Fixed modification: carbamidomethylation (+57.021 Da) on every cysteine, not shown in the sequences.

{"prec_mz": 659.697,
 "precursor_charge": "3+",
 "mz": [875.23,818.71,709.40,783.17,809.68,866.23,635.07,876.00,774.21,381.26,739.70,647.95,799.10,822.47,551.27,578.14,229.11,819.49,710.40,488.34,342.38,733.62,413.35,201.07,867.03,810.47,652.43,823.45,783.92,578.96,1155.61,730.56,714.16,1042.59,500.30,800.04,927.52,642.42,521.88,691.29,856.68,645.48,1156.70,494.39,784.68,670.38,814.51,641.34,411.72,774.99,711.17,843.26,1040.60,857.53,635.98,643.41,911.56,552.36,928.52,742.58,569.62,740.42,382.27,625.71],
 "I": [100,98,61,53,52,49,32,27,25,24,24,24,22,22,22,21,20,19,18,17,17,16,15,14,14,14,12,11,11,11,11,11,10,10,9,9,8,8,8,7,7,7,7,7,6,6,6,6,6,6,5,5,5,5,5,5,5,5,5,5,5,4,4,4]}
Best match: DLLASGILQMILGTGISM(ox)K
Confidence in the match: 99%
Chemical formula: C86H153N21O27S2
Explained intensity: 74%
Observed mass: 1976.069 Da
Order taken from the database: D1-L2, G6-I7, L8-Q9, G13-T14, S17-K19
Peak identities:
381.26	y3
494.39	y4
551.27	y5
709.40	y7
822.47	y8
411.72	y8²⁺
739.70	y14²⁺
783.17	y15²⁺
818.71	y16²⁺
875.23	y17²⁺
229.11	b2
342.38	b3
413.35	b4
500.30	b5
670.38	b7
911.56	b9
1042.59	b10
521.88	b10²⁺
1155.61	b11
635.07	b12²⁺
714.16	b14²⁺
742.58	b15²⁺
799.10	b16²⁺
691.29	y7-H2O
645.48	y12-H2O²⁺
730.56	y14-H2O²⁺
809.68	y16-H2O²⁺
866.23	y17-H2O²⁺
733.62	b15-H2O²⁺
201.07	a2
642.42	a7
652.43	y6 or b7-H2O
382.27	y3 iso1
552.36	y5 iso1
710.40	y7 iso1
823.45	y8 iso1
1156.70	b11 iso1

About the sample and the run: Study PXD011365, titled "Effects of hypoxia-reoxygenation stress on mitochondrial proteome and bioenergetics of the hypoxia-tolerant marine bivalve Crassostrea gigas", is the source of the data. The analysed material came from Magallana gigas. Sample conditions: material: gill mitochondria; extract: phosphoprotein-enriched mitochondrial proteins. The enzyme used for digestion was trypsin. Fragment masses are of low resolution, good to about 0.5 m/z.